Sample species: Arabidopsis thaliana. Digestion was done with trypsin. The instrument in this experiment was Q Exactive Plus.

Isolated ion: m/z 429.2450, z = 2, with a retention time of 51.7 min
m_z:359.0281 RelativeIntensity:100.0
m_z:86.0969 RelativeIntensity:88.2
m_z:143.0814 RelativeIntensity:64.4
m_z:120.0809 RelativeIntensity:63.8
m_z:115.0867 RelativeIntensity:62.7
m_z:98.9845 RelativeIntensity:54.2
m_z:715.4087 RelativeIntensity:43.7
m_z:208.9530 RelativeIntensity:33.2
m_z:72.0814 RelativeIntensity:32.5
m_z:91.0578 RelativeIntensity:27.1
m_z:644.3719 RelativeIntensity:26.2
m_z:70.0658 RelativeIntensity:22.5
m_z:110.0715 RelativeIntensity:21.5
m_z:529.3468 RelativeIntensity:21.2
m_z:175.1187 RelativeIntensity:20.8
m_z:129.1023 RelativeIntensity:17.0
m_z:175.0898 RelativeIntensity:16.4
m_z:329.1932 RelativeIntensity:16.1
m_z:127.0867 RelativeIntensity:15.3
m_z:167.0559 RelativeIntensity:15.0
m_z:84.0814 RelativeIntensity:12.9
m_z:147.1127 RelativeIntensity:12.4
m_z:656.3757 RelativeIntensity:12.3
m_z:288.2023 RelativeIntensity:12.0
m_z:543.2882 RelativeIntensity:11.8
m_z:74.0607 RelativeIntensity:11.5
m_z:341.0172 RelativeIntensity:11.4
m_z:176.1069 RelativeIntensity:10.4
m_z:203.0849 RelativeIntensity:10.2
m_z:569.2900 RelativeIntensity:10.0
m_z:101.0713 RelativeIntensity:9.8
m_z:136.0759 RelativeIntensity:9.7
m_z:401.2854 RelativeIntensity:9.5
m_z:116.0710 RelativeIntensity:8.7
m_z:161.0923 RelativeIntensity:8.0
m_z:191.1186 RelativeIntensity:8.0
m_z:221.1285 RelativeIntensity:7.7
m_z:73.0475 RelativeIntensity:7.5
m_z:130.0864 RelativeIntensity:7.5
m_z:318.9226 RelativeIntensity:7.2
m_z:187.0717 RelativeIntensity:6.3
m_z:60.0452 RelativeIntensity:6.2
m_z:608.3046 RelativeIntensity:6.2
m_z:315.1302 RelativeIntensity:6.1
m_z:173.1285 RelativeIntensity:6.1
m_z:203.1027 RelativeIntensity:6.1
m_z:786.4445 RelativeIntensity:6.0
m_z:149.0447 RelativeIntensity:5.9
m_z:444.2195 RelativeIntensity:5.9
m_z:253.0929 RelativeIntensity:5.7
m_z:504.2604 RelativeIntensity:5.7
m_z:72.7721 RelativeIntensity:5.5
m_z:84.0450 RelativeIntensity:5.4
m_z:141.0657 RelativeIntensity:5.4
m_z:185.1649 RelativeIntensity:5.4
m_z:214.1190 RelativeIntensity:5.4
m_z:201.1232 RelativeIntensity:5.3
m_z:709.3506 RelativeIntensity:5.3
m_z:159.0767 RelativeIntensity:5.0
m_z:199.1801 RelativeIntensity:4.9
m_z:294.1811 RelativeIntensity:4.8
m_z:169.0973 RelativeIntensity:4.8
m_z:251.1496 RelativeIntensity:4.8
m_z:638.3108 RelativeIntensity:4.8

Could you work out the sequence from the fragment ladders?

The precursor ion (m/z 429.2450, charge 2+) has a neutral mass of 856.475 Da.

y series, reading in from the C-terminus, initial value water plus a proton (19.018):
y1 175.1187: +156.1009 = R
y2 288.2023: +113.0836 = L/I
y3 401.2854: +113.0831 = L/I
y4 529.3468: +128.0614 = Q
y5 644.3719: +115.0251 = D
y6 715.4087: +71.0368 = A
y7 786.4445: +71.0358 = A
From the final y ion to the full peptide (MH+): 71.04 = A

Start at 1.007 (a proton) and follow the b series from the N-terminus:
b2 143.0814: +142.0741 = a gap consistent with A + A
b3 214.1190: +71.0376 = A

Spectrum assigned to AAADQILR (calc. 856.477 Da). The ladders do not distinguish L from I.

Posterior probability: 99%
Interpreted peaks: 175.1187 = y1 | 288.2023 = y2 | 401.2854 = y3 | 529.3468 = y4 | 644.3719 = y5 | 715.4087 = y6 | 786.4445 = y7 | 143.0814 = b2 | 214.1190 = b3 | 115.0867 = a2 | 315.1302 = int. ADQ | 84.0450 = imm. Q-NH3 | 86.0969 = imm. L/I | 101.0713 = imm. Q